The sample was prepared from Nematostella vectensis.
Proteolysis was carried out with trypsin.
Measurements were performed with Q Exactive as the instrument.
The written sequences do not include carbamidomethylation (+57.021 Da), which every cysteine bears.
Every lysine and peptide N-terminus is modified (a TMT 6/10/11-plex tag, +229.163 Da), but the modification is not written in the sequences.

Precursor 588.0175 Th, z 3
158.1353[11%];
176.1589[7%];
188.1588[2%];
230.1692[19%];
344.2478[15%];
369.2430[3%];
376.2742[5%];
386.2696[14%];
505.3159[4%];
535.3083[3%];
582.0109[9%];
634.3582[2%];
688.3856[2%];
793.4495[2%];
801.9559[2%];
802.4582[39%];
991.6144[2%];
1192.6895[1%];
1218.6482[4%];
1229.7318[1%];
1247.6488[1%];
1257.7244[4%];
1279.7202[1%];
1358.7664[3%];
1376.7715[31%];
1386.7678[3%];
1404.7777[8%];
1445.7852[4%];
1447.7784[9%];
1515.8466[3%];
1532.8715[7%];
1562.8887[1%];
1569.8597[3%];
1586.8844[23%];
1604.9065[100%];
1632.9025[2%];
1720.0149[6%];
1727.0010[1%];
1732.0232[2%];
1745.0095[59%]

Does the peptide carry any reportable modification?
No, there is none to report.

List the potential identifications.
RPSSNKEEK (99%)

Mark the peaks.
230.17 -> cleaved tag, 376.27 -> y1+, 386.27 -> b1+, 505.32 -> y2+, 582.01 -> precursor-H2O+++, 634.36 -> y3+, 991.61 -> y4+, 1192.69 -> y6+, 1229.73 -> a7+, 1257.72 -> b7+, 1279.72 -> y7+, 1358.77 -> y8-H2O+, 1376.77 -> y8+, 1386.77 -> b8+

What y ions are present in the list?
y1, y2, y3, y4, y6, y7 and y8.